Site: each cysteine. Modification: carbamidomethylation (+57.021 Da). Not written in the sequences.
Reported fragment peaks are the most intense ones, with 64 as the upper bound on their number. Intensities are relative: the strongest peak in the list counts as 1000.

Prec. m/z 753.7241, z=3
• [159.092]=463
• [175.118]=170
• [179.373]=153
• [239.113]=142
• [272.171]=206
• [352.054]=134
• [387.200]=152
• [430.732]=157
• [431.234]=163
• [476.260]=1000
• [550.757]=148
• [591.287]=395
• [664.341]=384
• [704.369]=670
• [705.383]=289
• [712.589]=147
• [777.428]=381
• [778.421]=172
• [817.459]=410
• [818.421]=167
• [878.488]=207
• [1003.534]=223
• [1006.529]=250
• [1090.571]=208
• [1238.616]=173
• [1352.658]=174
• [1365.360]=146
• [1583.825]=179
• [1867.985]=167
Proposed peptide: HELK(+42.01)NLTQYSWLLDGFPR, probability 99%
Mods: acetylation on K4; Theoretical neutral mass: 2258.1484 Da; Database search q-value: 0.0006; From protein: GTP:AMP phosphotransferase AK3, mitochondrial (AK3, Q9UIJ7); Observed mass: 2258.150 Da
Matched peaks:
ion	m/z
y1	175.118
y2	272.171
y4	476.260
y5	591.287
y6	704.369
y7	817.459
y8	1003.534
y9	1090.571
b5	664.341
b6	777.428
b8	1006.529
b7-H2O^2+	430.732
b10-H2O	1238.616
a2	239.113
int. SWL	387.200
imm. W	159.092
b7-H2O^2+ M+1	431.234

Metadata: The biological source of the sample is Homo sapiens. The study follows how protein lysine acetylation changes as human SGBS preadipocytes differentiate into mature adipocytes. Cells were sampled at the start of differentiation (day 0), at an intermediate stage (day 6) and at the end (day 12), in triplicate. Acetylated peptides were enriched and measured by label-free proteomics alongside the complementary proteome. Sample details: strain: SGBS; material: differentiating adipocytes (cells); treatment: adipogenic differentiation; extract: acetyl-lysine immunoaffinity enriched peptides. The enzyme used for digestion was trypsin. The experiment used Q Exactive HF as its mass spectrometer.